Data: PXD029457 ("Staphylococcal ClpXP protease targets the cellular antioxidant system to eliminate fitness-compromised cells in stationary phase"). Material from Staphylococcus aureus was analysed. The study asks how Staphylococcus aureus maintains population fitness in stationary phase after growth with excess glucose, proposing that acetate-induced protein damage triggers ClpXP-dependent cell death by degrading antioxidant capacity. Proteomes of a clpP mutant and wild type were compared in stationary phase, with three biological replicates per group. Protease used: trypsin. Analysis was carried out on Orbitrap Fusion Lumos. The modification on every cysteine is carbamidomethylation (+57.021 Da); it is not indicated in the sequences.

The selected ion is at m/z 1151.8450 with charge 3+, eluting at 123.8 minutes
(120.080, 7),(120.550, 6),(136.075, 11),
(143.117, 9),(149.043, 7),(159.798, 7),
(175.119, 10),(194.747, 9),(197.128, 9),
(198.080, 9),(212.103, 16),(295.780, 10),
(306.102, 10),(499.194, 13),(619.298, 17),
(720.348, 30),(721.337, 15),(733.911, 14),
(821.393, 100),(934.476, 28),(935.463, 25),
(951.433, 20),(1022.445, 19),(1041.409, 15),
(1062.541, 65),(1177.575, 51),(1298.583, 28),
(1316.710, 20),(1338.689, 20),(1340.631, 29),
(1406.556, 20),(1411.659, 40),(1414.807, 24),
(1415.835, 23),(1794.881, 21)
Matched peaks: 175.119 y1; 619.298 y6; 720.348 y7; 821.393 y8; 934.476 y9; 1062.541 y11; 1177.575 y12; 1340.631 y13; 951.433 b8; 1022.445 b9; 1298.583 b11; 1411.659 b12; 143.117 a2; 212.103 internal NP; 120.080 Imm-F; 136.075 Imm-Y
Possible peptides:
1) GLDYYTHTAFELMMDNPNYDGAITTLCGGGR [0.90]
Modifications: only the fixed ones; Theoretical neutral mass: 3452.5112 Da; Mass error: +0.6 ppm; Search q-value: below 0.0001; From protein: Histidine--tRNA ligase (hisS, P60911); Position in protein: 258-288